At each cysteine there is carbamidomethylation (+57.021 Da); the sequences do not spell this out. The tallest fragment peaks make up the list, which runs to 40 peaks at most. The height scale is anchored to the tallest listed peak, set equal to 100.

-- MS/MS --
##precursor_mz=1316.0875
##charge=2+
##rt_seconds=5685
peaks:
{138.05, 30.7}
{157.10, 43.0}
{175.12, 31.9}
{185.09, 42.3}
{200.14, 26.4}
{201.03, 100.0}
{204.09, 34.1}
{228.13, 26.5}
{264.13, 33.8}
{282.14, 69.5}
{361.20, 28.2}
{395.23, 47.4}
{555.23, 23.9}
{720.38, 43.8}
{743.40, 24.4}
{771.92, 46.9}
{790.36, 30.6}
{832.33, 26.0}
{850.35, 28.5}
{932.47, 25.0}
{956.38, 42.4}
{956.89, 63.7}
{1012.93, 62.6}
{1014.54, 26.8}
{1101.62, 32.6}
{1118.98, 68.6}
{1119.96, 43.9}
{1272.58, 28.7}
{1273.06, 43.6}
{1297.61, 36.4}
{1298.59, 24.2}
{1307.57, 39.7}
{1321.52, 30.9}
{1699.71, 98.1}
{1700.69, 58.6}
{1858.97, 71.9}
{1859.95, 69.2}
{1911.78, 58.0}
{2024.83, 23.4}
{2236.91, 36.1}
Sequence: SPPLPDLPDGPSHCLSENYYCGR
Reliability: 0.99
Calculated monoisotopic mass: 2630.1530 Da | Mass error: +2.8 ppm | Bond coverage: 11 of 22 | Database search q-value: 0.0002 | Protein match: 10 kDa heat shock protein, mitochondrial (GEV33_006505, A0A8J6HKD6) | Protein's organism: Tenebrio molitor | Stretches of unproven order: P5-D6, P8-D9, G10-H13, C14-E17, N18-Y19, Y20-G22
Identified fragments: 157.10 is a2 | 175.12 is y1 | 185.09 is b2 | 264.13 is b3-H2O | 282.14 is b3 | 395.23 is b4 | 555.23 is y4 | 720.38 is b7 | 832.33 is y6 | 850.35 is y14 2+ | 932.47 is b9 | 956.38 is y16 2+ | 1012.93 is y17 2+ | 1118.98 is y19 2+ | 1272.58 is y22 2+ | 1307.57 is prec-NH3 2+ | 1321.52 is y10 | 1699.71 is y14 | 1911.78 is y16 | 2024.83 is y17 | 2236.91 is y19

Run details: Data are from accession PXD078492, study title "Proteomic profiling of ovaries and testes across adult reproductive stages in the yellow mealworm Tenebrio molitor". The sample comes from Tenebrio molitor. The proteins had been digested by trypsin. The mass spectrometer used was Q Exactive HF, with HCD as the fragmentation method.